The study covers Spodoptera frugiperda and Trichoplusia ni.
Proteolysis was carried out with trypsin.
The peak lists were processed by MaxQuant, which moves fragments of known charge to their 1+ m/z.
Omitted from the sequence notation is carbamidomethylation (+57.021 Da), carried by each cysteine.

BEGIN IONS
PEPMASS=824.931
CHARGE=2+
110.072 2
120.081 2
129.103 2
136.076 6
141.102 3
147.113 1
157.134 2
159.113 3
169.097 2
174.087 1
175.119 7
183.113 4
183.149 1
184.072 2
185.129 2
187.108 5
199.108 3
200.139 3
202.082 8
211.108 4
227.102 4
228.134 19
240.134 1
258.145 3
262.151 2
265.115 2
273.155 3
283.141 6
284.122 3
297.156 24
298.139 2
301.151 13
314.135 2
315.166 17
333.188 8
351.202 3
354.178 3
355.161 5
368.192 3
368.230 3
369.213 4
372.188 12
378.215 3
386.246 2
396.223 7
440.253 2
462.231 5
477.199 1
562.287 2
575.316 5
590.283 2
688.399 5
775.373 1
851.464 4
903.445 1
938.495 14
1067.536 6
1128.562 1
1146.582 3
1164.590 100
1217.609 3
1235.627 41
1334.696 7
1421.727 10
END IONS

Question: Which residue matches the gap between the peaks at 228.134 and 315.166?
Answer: Peak-to-peak difference 87.032; matches serine (S), residue mass 87.032.

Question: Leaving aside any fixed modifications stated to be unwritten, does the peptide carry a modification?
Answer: None to report.

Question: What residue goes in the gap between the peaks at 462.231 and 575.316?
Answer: Gap of 113.085 observed, consistent with residue mass 113.084 for leucine or isoleucine (L/I).

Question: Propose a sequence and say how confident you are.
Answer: INSVAPESYLLEASR (confident)

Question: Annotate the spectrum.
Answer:
ion	m/z
Imm-Y	136.076
internal-AP-CO	141.102
internal-SV-CO	159.113
internal-AP	169.097
internal-NS-CO	174.087
y1	175.119
internal-NS-H2O	184.072
internal-SV	187.108
internal-PE-CO	199.108
a2	200.139
internal-NS	202.082
b2-NH3	211.108
internal-PE	227.102
b2	228.134
internal-SVA-H2O	240.134
internal-SVA	258.145
y2	262.151
internal-NSV-H2O	283.141
b3-H2O	297.156
b3-NH3	298.139
internal-NSV	301.151
internal-PES	314.135
b3	315.166
y3	333.188
internal-NSVA	372.188
b4-H2O	396.223
y4	462.231
internal-PESY	477.199
y5	575.316
internal-PESYL	590.283
y6	688.399
y7	851.464
y8	938.495
y9	1067.536
y10-H2O	1146.582
y10	1164.590
y11-H2O	1217.609
y11	1235.627
y12	1334.696
y13	1421.727